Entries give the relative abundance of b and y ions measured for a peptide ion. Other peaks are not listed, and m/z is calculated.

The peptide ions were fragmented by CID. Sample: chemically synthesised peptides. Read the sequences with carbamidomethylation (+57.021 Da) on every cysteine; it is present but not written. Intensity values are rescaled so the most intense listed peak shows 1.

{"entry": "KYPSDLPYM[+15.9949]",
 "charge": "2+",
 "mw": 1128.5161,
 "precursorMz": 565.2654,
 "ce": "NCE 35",
 "Mz": [166.053, 292.166, 296.142, 329.117, 389.218, 401.211, 426.169, 476.250, 482.742, 539.253, 591.277, 654.280, 704.361, 741.312, 801.414, 838.365, 964.477, 1001.428],
 "h": [0.032, 0.232, 0.001, 0.055, 0.018, 0.015, 1.000, 0.031, 0.019, 0.205, 0.179, 0.009, 0.858, 0.038, 0.061, 0.572, 0.252, 0.010],
 "annotation": ["y1", "b2", "b5(2+)", "y2", "b3", "b7(2+)", "y3", "b4", "b8(2+)", "y4", "b5", "y5", "b6", "y6", "b7", "y7", "b8", "y8"]}

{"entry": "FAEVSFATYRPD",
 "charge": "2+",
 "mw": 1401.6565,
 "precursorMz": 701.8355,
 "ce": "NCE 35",
 "Mz": [219.113, 231.098, 348.155, 387.199, 435.211, 447.224, 478.727, 528.261, 534.256, 550.262, 586.790, 592.783, 628.301, 635.317, 651.310, 681.324, 722.347, 752.361, 853.409, 869.415, 956.447, 1016.472, 1055.516, 1172.573, 1184.558, 1255.595, 1269.626],
 "h": [0.071, 0.216, 0.243, 0.244, 0.081, 0.231, 0.022, 0.110, 0.297, 0.325, 0.284, 0.112, 0.112, 0.488, 0.645, 0.357, 0.839, 0.194, 0.136, 1.000, 0.834, 0.164, 0.317, 0.556, 0.078, 0.019, 0.002],
 "annotation": ["b2", "y2", "b3", "y3", "y7(2+)", "b4", "y8(2+)", "y9(2+)", "b5", "y4", "b10(2+)", "y10(2+)", "y11(2+)", "b11(2+)", "y5", "b6", "y6", "b7", "b8", "y7", "y8", "b9", "y9", "b10", "y10", "y11", "b11"]}

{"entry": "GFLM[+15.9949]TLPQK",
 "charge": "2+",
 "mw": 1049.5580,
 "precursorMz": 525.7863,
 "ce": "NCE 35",
 "Mz": [147.113, 205.097, 243.158, 275.171, 293.682, 318.181, 367.199, 372.224, 423.741, 465.217, 485.308, 497.276, 566.264, 586.356, 679.348, 733.391, 776.401, 846.475, 904.460, 993.544],
 "h": [0.001, 0.076, 0.001, 0.017, 0.001, 0.107, 0.009, 1.000, 0.751, 0.179, 0.216, 0.033, 0.098, 0.289, 0.535, 0.334, 0.025, 0.124, 0.142, 0.001],
 "annotation": ["y1", "b2", "y4(2+)", "y2", "y5(2+)", "b3", "y6(2+)", "y3", "y7(2+)", "b4", "y4", "y8(2+)", "b5", "y5", "b6", "y6", "b7", "y7", "b8", "y8"]}

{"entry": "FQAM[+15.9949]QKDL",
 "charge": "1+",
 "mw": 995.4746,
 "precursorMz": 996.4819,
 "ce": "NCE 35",
 "Mz": [276.134, 347.171, 375.224, 494.207, 503.282, 622.265, 650.318, 721.355, 750.360, 849.413, 865.387],
 "h": [0.005, 0.218, 0.096, 0.270, 0.121, 0.378, 0.252, 0.641, 0.414, 0.013, 1.000],
 "annotation": ["b2", "b3", "y3", "b4", "y4", "b5", "y5", "y6", "b6", "y7", "b7"]}

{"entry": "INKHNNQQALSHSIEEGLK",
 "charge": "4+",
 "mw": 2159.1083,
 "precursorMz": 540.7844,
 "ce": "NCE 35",
 "Mz": [159.113, 165.101, 203.115, 228.134, 241.130, 247.148, 260.197, 288.155, 304.169, 317.218, 326.502, 344.697, 350.181, 356.229, 361.191, 371.536, 387.876, 388.213, 395.215, 416.886, 425.220, 437.902, 446.261, 456.743, 462.573, 480.588, 489.249, 491.583, 493.288, 500.259, 518.602, 524.768, 529.278, 572.292, 575.304, 581.310, 592.320, 602.303, 607.331, 624.826, 634.314, 656.349, 683.015, 688.388, 693.355, 720.378, 721.374, 736.871, 775.420, 777.400, 793.413, 849.433, 857.935, 912.479, 922.456, 950.967, 977.491, 999.511, 1007.509, 1048.528, 1112.595, 1161.612, 1183.632, 1248.644, 1311.690],
 "h": [0.002, 0.001, 0.001, 0.057, 0.004, 0.015, 0.007, 0.008, 0.043, 0.133, 0.007, 0.043, 0.012, 0.022, 0.120, 0.017, 0.021, 0.021, 0.021, 0.157, 0.086, 0.013, 0.112, 0.299, 0.310, 0.147, 0.147, 0.407, 0.034, 0.174, 0.043, 0.103, 0.082, 0.191, 0.225, 0.035, 0.241, 0.287, 0.070, 0.144, 0.237, 0.204, 1.000, 0.216, 0.151, 0.077, 0.061, 0.044, 0.366, 0.081, 0.038, 0.028, 0.025, 0.030, 0.016, 0.236, 0.008, 0.037, 0.001, 0.003, 0.010, 0.002, 0.007, 0.001, 0.002],
 "annotation": ["y3(2+)", "b4(3+)", "b5(3+)", "b2", "b6(3+)", "b4(2+)", "y2", "y5(2+)", "b5(2+)", "y3", "b8(3+)", "y6(2+)", "b9(3+)", "b3", "b6(2+)", "y10(3+)", "b10(3+)", "y7(2+)", "y11(3+)", "b11(3+)", "b7(2+)", "y12(3+)", "y4", "y8(2+)", "b12(3+)", "y13(3+)", "b8(2+)", "b13(3+)", "b4", "y9(2+)", "y14(3+)", "b9(2+)", "b14(3+)", "b15(3+)", "y5", "b10(2+)", "y11(2+)", "y16(3+)", "b5", "b11(2+)", "b17(3+)", "y12(2+)", "y18(3+)", "y6", "b12(2+)", "y13(2+)", "b6", "b13(2+)", "y7", "y14(2+)", "b14(2+)", "b7", "b15(2+)", "y8", "b16(2+)", "b17(2+)", "b8", "y9", "b18(2+)", "b9", "y10", "b10", "y11", "b11", "y12"]}

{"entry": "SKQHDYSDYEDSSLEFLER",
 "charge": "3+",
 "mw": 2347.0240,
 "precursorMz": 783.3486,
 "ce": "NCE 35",
 "Mz": [241.130, 304.162, 344.193, 380.175, 403.724, 417.246, 423.691, 447.240, 481.204, 481.252, 548.269, 562.736, 564.314, 596.279, 627.257, 684.771, 693.357, 694.322, 728.287, 751.836, 759.342, 771.803, 795.352, 806.441, 828.345, 846.374, 876.884, 892.866, 893.473, 934.397, 961.401, 980.505, 1066.956, 1087.464, 1095.532, 1124.464, 1131.003, 1224.574, 1253.507, 1368.534, 1387.638, 1455.566, 1589.697, 1655.682],
 "h": [0.004, 0.152, 0.006, 0.011, 0.026, 0.177, 0.012, 0.008, 0.191, 0.191, 0.087, 0.209, 0.554, 0.150, 0.410, 0.396, 0.911, 0.479, 0.406, 0.141, 0.080, 0.590, 0.005, 0.466, 0.540, 0.025, 0.089, 1.000, 1.000, 0.009, 0.124, 0.347, 0.027, 0.276, 0.421, 0.066, 0.006, 0.081, 0.062, 0.019, 0.054, 0.006, 0.018, 0.006],
 "annotation": ["b4(2+)", "y2", "b3", "b6(2+)", "y6(2+)", "y3", "b7(2+)", "y7(2+)", "b8(2+)", "b4", "y9(2+)", "b9(2+)", "y4", "b5", "b10(2+)", "b11(2+)", "y5", "y11(2+)", "b12(2+)", "y12(2+)", "b6", "b13(2+)", "y13(2+)", "y6", "b14(2+)", "b7", "y14(2+)", "b15(2+)", "y7", "y15(2+)", "b8", "y8", "y17(2+)", "b18(2+)", "y9", "b9", "y18(2+)", "y10", "b10", "b11", "y11", "b12", "y13", "b14"]}

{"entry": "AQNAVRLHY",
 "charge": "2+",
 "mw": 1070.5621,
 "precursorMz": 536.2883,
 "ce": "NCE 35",
 "Mz": [182.081, 200.103, 314.146, 319.140, 320.680, 344.200, 377.222, 379.719, 385.183, 432.224, 436.741, 445.751, 484.251, 500.770, 588.325, 640.353, 687.394, 753.437, 758.431, 872.474, 890.495, 1000.532],
 "h": [0.116, 0.082, 0.033, 0.089, 0.011, 0.001, 0.011, 0.021, 0.077, 0.719, 0.285, 1.000, 0.030, 0.056, 0.124, 0.091, 0.142, 0.180, 0.085, 0.257, 0.072, 0.001],
 "annotation": ["y1", "b2", "b3", "y2", "b6(2+)", "y5(2+)", "b7(2+)", "y6(2+)", "b4", "y3", "y7(2+)", "b8(2+)", "b5", "y8(2+)", "y4", "b6", "y5", "b7", "y6", "y7", "b8", "y8"]}

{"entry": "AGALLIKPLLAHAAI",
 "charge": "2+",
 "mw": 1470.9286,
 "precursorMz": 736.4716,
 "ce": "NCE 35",
 "Mz": [274.176, 313.187, 334.229, 403.250, 411.235, 426.271, 439.297, 467.298, 482.272, 531.358, 539.355, 580.382, 595.356, 599.887, 635.406, 636.924, 667.450, 670.924, 672.442, 700.953, 708.440, 764.503, 805.493, 877.587, 933.588, 990.671, 1046.672, 1061.708, 1159.756, 1198.767, 1269.804, 1272.840, 1340.841, 1343.877, 1400.899],
 "h": [0.002, 0.078, 0.002, 0.001, 0.058, 0.231, 0.001, 0.004, 0.035, 0.004, 0.181, 0.026, 0.024, 0.532, 0.921, 0.046, 0.026, 1.000, 0.036, 0.006, 0.012, 0.004, 0.252, 0.025, 0.254, 0.079, 0.185, 0.318, 0.052, 0.025, 0.001, 0.003, 0.001, 0.001, 0.001],
 "annotation": ["y3", "b4", "b7(2+)", "y8(2+)", "y4", "b5", "b9(2+)", "y9(2+)", "y5", "b11(2+)", "b6", "y11(2+)", "y6", "b12(2+)", "b13(2+)", "y12(2+)", "b7", "b14(2+)", "y13(2+)", "y14(2+)", "y7", "b8", "y8", "b9", "y9", "b10", "y10", "b11", "y11", "b12", "b13", "y12", "b14", "y13", "y14"]}

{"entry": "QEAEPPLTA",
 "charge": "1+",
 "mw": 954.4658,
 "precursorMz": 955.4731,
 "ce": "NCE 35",
 "Mz": [304.187, 329.146, 401.239, 458.188, 498.292, 555.241, 627.335, 652.294, 698.372, 765.378, 827.415, 866.425],
 "h": [0.001, 0.003, 0.030, 0.007, 1.000, 0.009, 0.034, 0.005, 0.034, 0.201, 0.006, 0.398],
 "annotation": ["y3", "b3", "y4", "b4", "y5", "b5", "y6", "b6", "y7", "b7", "y8", "b8"]}